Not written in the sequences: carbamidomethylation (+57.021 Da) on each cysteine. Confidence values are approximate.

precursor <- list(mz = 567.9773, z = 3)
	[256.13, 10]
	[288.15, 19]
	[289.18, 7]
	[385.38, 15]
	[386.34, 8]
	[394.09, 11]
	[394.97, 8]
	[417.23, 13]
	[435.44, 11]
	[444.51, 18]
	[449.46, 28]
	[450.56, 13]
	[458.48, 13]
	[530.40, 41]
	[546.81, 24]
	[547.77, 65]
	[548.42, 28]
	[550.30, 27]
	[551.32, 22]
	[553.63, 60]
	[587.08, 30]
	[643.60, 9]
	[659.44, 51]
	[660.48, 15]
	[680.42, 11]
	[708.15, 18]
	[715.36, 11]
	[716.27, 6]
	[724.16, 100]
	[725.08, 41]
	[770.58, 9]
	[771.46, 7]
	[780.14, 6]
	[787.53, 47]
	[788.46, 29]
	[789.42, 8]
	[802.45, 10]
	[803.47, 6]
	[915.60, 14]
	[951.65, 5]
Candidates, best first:
- (+26)-TQSKPFSIQELELR (0.80)
- none of these (0.20)
Identified fragments: 288.15 = y2, 417.23 = y3, 530.40 = y4, 659.44 = y5, 787.53 = y6, 680.42 = y11++, 724.16 = y12++, 256.13 = b2, 715.36 = b6, 802.45 = b7, 915.60 = b8, 458.48 = b8++, 587.08 = b10++, 643.60 = b11++, 708.15 = b12++, 550.30 = b5-H2O, 449.46 = b8-H2O++, 660.48 = y5 M+1, 716.27 = b6 M+1, 788.46 = y6 M+1, 803.47 = b7 M+1

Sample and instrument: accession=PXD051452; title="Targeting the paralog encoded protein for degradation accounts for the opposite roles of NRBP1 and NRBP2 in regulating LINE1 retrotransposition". The biological source of the sample is Homo sapiens. Conditions of this sample: strain: MCF-7; material: cells; extract: immunoprecipitate, in-gel trypsin digest. Digestion of the proteins employed trypsin. Fragment tolerance: 0.5 m/z.